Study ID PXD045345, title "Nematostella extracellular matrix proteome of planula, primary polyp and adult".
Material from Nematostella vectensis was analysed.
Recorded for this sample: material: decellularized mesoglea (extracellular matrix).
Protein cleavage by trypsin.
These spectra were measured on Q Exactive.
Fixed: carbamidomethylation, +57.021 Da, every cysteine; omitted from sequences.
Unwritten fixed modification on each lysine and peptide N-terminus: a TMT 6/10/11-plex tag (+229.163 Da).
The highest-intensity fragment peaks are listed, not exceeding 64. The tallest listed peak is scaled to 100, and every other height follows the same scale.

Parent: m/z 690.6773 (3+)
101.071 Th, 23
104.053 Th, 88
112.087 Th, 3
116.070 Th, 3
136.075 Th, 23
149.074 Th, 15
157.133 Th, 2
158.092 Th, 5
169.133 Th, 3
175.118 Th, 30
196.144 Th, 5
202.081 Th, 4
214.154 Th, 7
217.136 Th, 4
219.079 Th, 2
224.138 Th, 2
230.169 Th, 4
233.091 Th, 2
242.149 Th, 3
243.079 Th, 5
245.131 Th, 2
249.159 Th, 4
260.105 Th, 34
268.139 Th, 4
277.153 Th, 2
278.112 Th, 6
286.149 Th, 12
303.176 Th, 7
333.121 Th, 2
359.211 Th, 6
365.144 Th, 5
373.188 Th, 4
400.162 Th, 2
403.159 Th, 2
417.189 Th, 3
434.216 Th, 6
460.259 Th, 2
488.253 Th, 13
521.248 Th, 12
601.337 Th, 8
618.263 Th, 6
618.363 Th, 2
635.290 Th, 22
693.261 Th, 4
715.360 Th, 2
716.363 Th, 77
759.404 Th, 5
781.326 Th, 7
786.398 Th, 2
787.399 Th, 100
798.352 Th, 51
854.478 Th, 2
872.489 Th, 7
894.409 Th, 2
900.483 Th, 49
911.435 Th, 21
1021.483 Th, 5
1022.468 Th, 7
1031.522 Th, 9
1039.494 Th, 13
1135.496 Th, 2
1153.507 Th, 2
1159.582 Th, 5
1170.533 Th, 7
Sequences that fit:
1) EELDAIMQIYNSMQR: high
Modified residues: only the fixed ones
Precursor error: -1.1 ppm
Matched intensity: 93%
Backbone bonds with an ion: 14 of 14
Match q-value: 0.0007
From protein: Fibrillar collagen NC1 domain-containing protein (NEMVEDRAFT_v1g240903, A7RV65)
Protein positions: 115-129
Species: Nematostella vectensis
Neutral mass: 2069.010 Da
Residues whose order the peaks leave open: none
Assignments: 175.118 (y1) | 303.176 (y2) | 434.216 (y3) | 521.248 (y4) | 635.290 (y5) | 798.352 (y6) | 911.435 (y7) | 1039.494 (y8) | 1170.533 (y9) | 359.211 (b1) | 488.253 (b2) | 601.337 (b3) | 716.363 (b4) | 787.399 (b5) | 900.483 (b6) | 1031.522 (b7) | 1159.582 (b8) | 158.092 (y1-NH3) | 286.149 (y2-NH3) | 417.189 (y3-NH3) | 618.263 (y5-NH3) | 781.326 (y6-NH3) | 894.409 (y7-NH3) | 1021.483 (y8-H2O) | 1022.468 (y8-NH3) | 1153.507 (y9-NH3) | 460.259 (a2) | 759.404 (a5) | 872.489 (a6) | 202.081 (internal NS) | 214.154 (internal QI-CO) | 217.136 (internal IM-CO) | 219.079 (internal SM) | 242.149 (internal QI) | 245.131 (internal IM) | 249.159 (internal IY-CO) | 260.105 (internal MQ) | 277.153 (internal IY) | 278.112 (internal YN) | 333.121 (internal NSM) | 365.144 (internal YNS) | 373.188 (internal IMQ) | 101.071 (imm(Q)) | 104.053 (imm(M)) | 112.087 (imm(R-NH3)) | 136.075 (imm(Y)) | 230.169 (whole tag)